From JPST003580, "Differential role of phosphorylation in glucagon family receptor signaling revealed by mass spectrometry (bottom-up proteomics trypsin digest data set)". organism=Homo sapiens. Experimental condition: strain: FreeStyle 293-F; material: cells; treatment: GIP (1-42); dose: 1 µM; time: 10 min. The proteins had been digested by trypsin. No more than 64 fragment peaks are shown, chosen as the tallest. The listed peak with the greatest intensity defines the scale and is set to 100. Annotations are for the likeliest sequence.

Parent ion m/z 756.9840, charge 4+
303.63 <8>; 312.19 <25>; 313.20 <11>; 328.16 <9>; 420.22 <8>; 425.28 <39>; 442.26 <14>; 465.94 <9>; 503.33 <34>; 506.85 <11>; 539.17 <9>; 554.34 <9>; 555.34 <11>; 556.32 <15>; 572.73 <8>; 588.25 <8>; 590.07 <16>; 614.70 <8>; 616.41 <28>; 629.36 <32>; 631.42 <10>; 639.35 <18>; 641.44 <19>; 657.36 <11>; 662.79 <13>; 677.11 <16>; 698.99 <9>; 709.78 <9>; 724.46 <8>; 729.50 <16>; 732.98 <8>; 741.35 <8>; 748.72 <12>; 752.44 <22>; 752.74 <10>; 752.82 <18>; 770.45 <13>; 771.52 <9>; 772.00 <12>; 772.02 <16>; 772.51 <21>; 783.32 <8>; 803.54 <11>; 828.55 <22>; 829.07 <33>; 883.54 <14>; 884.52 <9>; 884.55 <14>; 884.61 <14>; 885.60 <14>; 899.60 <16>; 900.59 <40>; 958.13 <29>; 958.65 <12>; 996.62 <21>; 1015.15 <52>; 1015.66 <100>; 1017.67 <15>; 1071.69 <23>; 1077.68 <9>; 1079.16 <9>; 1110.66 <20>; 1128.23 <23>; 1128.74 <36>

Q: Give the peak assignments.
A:
y4+	503.33
y5+ +L	616.41
y6+ +L	729.50
y8+ +GI	899.60
y9++ +L	506.85
y11++ +RI	641.44
y13++ +FI	771.52
y15++ +LI	884.61
y15+++	590.07
y16++ +F	958.13
y17++ +N	1015.15
y17+++	677.11
y18++ +I	1071.69
y19++ +L	1128.23
b3+ +TPI	312.19
b4+ +L	425.28
b5+ +M	556.32
b6+ +T	657.36
b7+ +I	770.45
b8+ +L	883.54
b9+ +I	996.62
b10+ +N	1110.66
b6-H2O+	639.35
b7-H2O+	752.44
y13++ iso1	772.02
b8+ iso1	884.55
y17++ iso1	1015.66
y19++ iso1	1128.74

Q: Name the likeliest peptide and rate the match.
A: TPILMTILINFLIFIRILGILLSKLR (98%)

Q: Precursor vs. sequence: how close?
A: Referenced to the computed m/z of 756.9839, the error is +0.1 ppm.

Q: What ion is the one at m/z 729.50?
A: m/z 729.50 = y6+; the last 6 residues (LLSKLR), charge 1+.

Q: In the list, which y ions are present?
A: y4, y5, y6, y8, y9, y11, y13, y15, y16, y17, y18 and y19.